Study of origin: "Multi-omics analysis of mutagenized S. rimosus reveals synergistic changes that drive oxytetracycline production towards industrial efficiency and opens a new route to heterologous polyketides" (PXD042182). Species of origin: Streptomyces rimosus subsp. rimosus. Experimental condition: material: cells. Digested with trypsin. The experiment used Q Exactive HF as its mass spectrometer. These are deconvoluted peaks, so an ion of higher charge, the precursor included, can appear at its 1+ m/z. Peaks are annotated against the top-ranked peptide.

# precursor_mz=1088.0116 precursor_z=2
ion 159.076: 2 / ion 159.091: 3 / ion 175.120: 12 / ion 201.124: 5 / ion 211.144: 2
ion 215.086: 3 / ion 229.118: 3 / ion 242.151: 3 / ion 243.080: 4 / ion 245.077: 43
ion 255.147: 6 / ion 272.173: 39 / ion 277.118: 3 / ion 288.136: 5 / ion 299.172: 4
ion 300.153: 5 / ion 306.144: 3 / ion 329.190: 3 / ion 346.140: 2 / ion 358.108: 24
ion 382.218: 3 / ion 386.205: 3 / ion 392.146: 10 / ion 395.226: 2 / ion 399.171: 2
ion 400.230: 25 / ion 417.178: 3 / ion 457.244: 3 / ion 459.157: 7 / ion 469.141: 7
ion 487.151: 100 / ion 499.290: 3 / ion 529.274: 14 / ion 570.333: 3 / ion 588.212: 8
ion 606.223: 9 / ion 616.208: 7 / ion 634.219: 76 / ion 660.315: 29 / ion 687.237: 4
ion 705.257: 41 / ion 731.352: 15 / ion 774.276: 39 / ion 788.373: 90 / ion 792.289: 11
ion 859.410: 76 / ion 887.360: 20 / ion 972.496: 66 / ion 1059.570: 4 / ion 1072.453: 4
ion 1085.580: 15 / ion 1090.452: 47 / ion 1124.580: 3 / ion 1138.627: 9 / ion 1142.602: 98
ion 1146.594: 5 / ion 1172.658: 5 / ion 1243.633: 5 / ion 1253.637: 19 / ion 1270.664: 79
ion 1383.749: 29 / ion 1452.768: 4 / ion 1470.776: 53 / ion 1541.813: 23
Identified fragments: 175.120: y1 +R; 272.173: y2 +P; 400.230: y3 +Q; 529.274: y4 +E; 660.315: y5 +M; 731.352: y6 +A; 788.373: y7 +G; 859.410: y8 +A; 972.496: y9 +L; 1085.580: y10 +L; 1142.602: y11 +G; 1270.664: y12 +Q; 1383.749: y13 +L; 1470.776: y14 +S; 1541.813: y15 +A; 243.080: b2 +C(pyrocam)V; 358.108: b3 +D; 487.151: b4 +E; 634.219: b5 +F; 705.257: b6 +A; 792.289: b7 +S; 1090.452: b10 +LQG; 255.147: y2-NH3; 382.218: y3-H2O; 1253.637: y12-NH3; 1452.768: y14-H2O; 469.141: b4-H2O; 616.208: b5-H2O; 774.276: b7-H2O; 887.360: b8-H2O; 1072.453: b10-H2O; 215.086: a2; 459.157: a4; 606.223: a5; 159.076: int(AS); 201.124: int(SL); 242.151: int(LQ); 245.077: int(DE); 277.118: int(EF); 288.136: int(FAS-H2O); 299.172: int(LQG); 306.144: int(FAS); 386.205: int(SLQG); 392.146: int(DEF)
Peptide matches:
* C(pyrocam)VDEFASLQGLLAGAMEQPR (more likely than not)